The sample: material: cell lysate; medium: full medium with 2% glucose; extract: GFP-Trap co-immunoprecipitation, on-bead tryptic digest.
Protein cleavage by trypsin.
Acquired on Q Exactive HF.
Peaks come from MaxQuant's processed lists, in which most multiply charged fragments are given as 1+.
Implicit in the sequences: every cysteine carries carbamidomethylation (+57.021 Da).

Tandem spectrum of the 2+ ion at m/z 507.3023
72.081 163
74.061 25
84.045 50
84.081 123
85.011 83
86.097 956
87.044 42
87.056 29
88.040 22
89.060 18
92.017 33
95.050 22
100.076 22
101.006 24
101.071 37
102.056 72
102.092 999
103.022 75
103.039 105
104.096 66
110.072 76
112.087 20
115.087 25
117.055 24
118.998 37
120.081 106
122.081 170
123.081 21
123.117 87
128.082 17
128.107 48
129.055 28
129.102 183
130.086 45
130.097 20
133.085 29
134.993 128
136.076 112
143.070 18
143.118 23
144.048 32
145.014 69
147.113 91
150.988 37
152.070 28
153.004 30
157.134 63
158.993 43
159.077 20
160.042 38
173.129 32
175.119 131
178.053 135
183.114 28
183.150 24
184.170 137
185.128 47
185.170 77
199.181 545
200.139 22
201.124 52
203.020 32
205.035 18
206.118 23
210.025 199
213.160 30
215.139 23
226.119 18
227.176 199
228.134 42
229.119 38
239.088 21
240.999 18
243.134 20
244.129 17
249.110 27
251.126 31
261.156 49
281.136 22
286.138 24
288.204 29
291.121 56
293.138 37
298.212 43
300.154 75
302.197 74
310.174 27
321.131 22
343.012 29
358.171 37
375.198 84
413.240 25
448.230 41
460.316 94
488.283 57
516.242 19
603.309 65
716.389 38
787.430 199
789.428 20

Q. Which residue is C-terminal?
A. Lysine, symbol K.

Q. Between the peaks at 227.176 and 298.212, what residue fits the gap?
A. The gap equals 71.036 and corresponds to alanine (A), which has a residue mass of 71.037.

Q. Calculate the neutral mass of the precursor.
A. In daltons, 1012.590, from (m/z − 1.00728) × 2.

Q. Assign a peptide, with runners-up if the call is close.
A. {"IIAIDINNK": "99%"}

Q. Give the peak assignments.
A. 84.081: K-NH3 immonium | 86.097: L/I immonium | 87.056: N immonium | 88.040: D immonium | 129.102: y1-H2O | 130.086: y1-NH3 | 147.113: y1 | 199.181: a2 | 227.176: b2 | 244.129: y2-NH3 | 261.156: y2 | 298.212: b3 | 300.154: internal AID | 358.171: y3-NH3 | 375.198: y3 | 413.240: internal IAID | 488.283: y4 | 603.309: y5 | 716.389: y6 | 787.430: y7

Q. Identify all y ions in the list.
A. y1, y2, y3, y4, y5, y6 and y7.

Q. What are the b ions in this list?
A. b2 and b3.

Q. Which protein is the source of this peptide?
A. S-(hydroxymethyl)glutathione dehydrogenase (SFA1, P32771, Saccharomyces cerevisiae), residues 224 to 232.

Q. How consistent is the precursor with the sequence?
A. That is an error of -1.6 ppm, since the calculated m/z is 507.3031.